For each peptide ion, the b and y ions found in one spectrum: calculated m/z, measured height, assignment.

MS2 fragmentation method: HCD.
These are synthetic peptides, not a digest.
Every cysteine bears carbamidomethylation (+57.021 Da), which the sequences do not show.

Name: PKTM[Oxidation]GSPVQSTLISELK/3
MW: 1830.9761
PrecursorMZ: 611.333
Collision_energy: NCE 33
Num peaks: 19
147.113 280 y(1)
226.155 190 b(2)
260.197 430 y(2)
309.649 130 b(6)++
358.176 589 b(7)++
389.239 110 y(3)
407.710 90 b(8)++
471.739 160 b(9)++
474.238 50 b(4)
476.271 769 y(4)
531.260 30 b(5)
589.356 789 y(5)
618.292 569 b(6)
702.440 579 y(6)
803.487 420 y(7)
814.413 629 b(8)
890.519 999 y(8)
942.471 90 b(9)
1018.578 440 y(9)

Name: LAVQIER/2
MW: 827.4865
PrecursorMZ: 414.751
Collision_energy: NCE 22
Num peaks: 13
175.119 50 y(1)
185.128 629 b(2)
273.156 60 y(4)++
284.197 100 b(3)
304.162 70 y(2)
322.690 539 y(5)++
358.208 40 y(6)++
412.255 40 b(4)
417.246 300 y(3)
525.340 20 b(5)
545.304 639 y(4)
644.373 999 y(5)
715.410 410 y(6)

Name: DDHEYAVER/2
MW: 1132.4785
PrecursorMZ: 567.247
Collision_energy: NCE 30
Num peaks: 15
175.119 280 y(1)
304.162 60 y(2)
368.120 410 b(3)
403.230 70 y(3)
452.220 999 y(7)++
474.267 240 y(4)
497.163 290 b(4)
509.733 310 y(8)++
637.330 669 y(5)
660.226 80 b(5)
731.263 80 b(6)
766.373 749 y(6)
830.332 40 b(7)
903.432 40 y(7)
959.374 30 b(8)

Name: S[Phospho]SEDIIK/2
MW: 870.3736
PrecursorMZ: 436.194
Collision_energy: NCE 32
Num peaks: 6
147.113 999 y(1)
260.197 709 y(2)
373.281 190 y(3)
488.308 639 y(4)
617.350 470 y(5)
704.383 340 y(6)

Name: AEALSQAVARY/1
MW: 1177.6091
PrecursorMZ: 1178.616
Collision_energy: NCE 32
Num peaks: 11
201.087 80 b(2)
272.124 370 b(3)
385.208 150 b(4)
409.219 60 y(3)
472.240 110 b(5)
579.325 170 y(5)
600.299 130 b(6)
671.336 529 b(7)
770.404 210 b(8)
978.537 999 y(9)
997.543 470 b(10)

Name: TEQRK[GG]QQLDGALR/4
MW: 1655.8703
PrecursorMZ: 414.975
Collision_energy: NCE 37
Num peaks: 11
175.119 669 y(1)
231.098 180 b(2)
288.203 490 y(2)
359.240 160 y(3)
416.262 999 y(4)
515.257 60 b(4)
531.289 669 y(5)
644.373 110 y(6)
757.395 30 b(5)
772.431 30 y(7)
885.454 30 b(6)

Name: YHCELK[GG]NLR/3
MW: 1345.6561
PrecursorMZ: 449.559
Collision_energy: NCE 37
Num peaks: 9
175.119 739 y(1)
288.203 440 y(2)
301.130 839 b(2)
402.246 999 y(3)
461.160 340 b(3)
590.203 290 b(4)
703.287 120 b(5)
757.468 50 y(5)
1046.541 90 y(7)

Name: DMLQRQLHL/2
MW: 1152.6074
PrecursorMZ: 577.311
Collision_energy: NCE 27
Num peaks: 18
132.102 30 y(1)
247.075 160 b(2)
269.161 470 y(2)
360.159 30 b(3)
382.245 50 y(3)
386.692 70 b(6)++
397.735 50 y(6)++
443.234 30 b(7)++
454.277 110 y(7)++
511.764 789 b(8)++
519.797 240 y(8)++
644.318 60 b(5)
666.405 90 y(5)
772.377 180 b(6)
794.463 160 y(6)
885.461 999 b(7)
907.547 140 y(7)
1022.520 50 b(8)